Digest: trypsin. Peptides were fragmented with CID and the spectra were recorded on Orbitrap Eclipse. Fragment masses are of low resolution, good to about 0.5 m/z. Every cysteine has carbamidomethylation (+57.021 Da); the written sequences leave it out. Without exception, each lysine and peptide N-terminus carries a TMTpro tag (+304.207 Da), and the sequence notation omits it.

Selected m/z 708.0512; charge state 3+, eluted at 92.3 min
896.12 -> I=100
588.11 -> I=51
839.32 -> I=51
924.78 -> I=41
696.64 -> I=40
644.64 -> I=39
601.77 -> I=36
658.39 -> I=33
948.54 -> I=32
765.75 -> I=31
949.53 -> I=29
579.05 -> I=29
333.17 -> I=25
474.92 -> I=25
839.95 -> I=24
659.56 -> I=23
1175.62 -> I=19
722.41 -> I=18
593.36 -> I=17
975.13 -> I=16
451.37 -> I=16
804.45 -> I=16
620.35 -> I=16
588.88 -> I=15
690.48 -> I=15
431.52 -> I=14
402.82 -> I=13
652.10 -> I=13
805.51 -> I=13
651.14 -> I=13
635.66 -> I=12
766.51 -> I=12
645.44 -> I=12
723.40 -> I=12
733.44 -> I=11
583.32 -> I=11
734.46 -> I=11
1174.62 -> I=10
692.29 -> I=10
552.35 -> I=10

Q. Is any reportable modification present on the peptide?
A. No reportable modification.

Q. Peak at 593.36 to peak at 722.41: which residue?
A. A difference of 129.05 is observed; it matches glutamate (E), residue mass 129.04.

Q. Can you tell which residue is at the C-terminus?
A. R, arginine.

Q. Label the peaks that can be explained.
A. 333.17: y3 +GTR; 593.36: y5 +FL; 722.41: y6 +E; 474.92: y8²⁺ +LL; 620.35: b3 +DAE; 733.44: b4 +L; 804.45: b5 +A; 644.64: b10²⁺; 765.75: b12²⁺ +LE; 839.32: b13²⁺ +F; 579.05: b9-H2O²⁺ or y10-H2O²⁺; 588.11: y10²⁺ or b9²⁺; 948.54: y8 or b7; 1174.62: y10 or b9

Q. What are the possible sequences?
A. DAELAGSPELLEFLGTR (99%)

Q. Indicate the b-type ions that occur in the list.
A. b3, b4, b5, b10, b12 and b13.

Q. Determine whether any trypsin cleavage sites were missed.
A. No, none.